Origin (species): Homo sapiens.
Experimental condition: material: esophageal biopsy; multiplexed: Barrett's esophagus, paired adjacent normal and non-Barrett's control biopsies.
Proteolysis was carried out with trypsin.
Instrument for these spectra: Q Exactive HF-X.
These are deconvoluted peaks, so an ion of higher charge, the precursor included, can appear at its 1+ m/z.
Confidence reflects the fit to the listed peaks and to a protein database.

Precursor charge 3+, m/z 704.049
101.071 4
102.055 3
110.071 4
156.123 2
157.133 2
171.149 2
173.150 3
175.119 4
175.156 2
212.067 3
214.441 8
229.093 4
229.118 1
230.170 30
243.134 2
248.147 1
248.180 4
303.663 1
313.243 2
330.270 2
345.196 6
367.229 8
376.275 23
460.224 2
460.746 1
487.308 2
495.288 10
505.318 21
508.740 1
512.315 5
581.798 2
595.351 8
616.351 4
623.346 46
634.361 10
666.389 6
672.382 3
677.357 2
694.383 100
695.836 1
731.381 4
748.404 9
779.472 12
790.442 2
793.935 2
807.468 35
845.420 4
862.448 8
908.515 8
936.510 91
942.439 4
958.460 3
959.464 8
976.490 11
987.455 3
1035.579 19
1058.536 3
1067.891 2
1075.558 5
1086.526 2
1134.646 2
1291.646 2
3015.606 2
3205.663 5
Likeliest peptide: [TMT6plex]-HQQALEVVNNNEEK[TMT6plex]
Chance of being right: 99%
Modified residues: a TMT 6/10/11-plex tag on the N-terminus and a TMT 6/10/11-plex tag on K14
Formula: C84[13C]8H150N24[15N]2O30
Calculated mass: 2109.1220 Da
Intensity explained: 86%
Backbone bonds with an ion: 13 of 13
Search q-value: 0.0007
Protein match: Secernin-3 (SCRN3, Q0VDG4)
Protein positions: 353-366
Neutral mass: 2109.125 Da
Order taken from the database: none
Peak annotations:
101.071 → immonium Q
102.055 → immonium E
110.071 → immonium H
229.093 → internal-NN
229.118 → internal-EV
230.170 → intact tag
243.134 → internal-LE
248.147 → b2++
303.663 → b3-NH3++
367.229 → b1
376.275 → y1
487.308 → y2-H2O
495.288 → b2
505.318 → y2
595.351 → a3
616.351 → y3-H2O
623.346 → b3
634.361 → y3
666.389 → a4
677.357 → b4-NH3
694.383 → b4
731.381 → y4-NH3
748.404 → y4
779.472 → a5
790.442 → b5-NH3
807.468 → b5
845.420 → y5-NH3
862.448 → y5
908.515 → a6
936.510 → b6
959.464 → y6-NH3
976.490 → y6
1035.579 → b7
1058.536 → y7-NH3
1075.558 → y7
1134.646 → b8